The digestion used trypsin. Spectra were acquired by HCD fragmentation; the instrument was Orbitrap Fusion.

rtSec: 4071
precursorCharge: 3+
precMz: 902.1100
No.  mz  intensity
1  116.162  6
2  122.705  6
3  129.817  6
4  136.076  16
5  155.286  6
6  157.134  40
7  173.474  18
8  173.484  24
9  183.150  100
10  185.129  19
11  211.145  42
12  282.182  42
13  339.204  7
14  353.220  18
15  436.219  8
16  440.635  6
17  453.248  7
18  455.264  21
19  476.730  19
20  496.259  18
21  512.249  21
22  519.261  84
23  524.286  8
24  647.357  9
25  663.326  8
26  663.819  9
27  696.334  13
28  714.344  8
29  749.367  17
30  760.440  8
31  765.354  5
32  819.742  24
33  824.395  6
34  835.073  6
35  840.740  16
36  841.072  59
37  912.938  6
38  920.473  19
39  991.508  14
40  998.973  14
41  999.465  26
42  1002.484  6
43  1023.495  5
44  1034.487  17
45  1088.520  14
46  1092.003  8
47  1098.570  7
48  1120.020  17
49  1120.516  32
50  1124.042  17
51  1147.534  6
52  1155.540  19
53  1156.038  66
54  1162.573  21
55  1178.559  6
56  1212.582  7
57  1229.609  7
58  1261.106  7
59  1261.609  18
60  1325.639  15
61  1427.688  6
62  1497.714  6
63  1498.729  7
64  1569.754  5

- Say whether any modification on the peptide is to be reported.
  Yes, carbamidomethylation on C20 and oxidation on M25.

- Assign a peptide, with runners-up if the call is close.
  AIPIAGNAGDQQAATYGNAC(cam)LKPGM(ox)AK, 0.98

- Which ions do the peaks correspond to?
  519.261 -> y5, 647.357 -> y6, 760.440 -> y7, 920.473 -> y8, 991.508 -> y9, 496.259 -> y9++, 1162.573 -> y11, 1325.639 -> y12, 663.326 -> y12++, 1497.714 -> y14, 749.367 -> y14++, 912.938 -> y17++, 998.973 -> y19++, 1034.487 -> y20++, 1120.020 -> y22++, 1155.540 -> y23++, 840.740 -> y25+++, 185.129 -> b2, 282.182 -> b3, 455.264 -> y5-CH4SO, 1088.520 -> y10-NH3, 1098.570 -> y11-CH4SO, 1002.484 -> y20-CH4SO++, 157.134 -> a2, 339.204 -> internal-PIAG, 453.248 -> internal-PIAGN, 524.286 -> internal-PIAGNA, 136.076 -> immonium Y, 999.465 -> y19++ isotope, 1120.516 -> y22++ isotope, 1498.729 -> y14 isotope